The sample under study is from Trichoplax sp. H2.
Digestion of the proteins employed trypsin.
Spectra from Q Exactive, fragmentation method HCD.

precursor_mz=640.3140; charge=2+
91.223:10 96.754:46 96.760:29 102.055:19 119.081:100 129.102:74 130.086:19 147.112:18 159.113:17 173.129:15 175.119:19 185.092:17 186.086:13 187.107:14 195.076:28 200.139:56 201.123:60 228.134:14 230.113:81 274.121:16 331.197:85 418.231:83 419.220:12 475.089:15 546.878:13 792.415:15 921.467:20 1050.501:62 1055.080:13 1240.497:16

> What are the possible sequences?
TQEEFNISPSK (99%)

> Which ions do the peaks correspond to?
331.20 is y_3, 418.23 is y_4, 230.11 is b_2, 129.10 is y_1-H2O, 1050.50 is y_9, 921.47 is y_8, 130.09 is y_1-NH3, 102.06 is Imm-E, 147.11 is y_1, 792.42 is y_7

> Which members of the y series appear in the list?
y1, y3, y4, y7, y8 and y9.

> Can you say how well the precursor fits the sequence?
m/z calculated: 640.3119. Resulting error: +3.3 ppm.

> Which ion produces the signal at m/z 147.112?
Peak m/z 147.112 -> y_1: the last residue (K), charge 1+.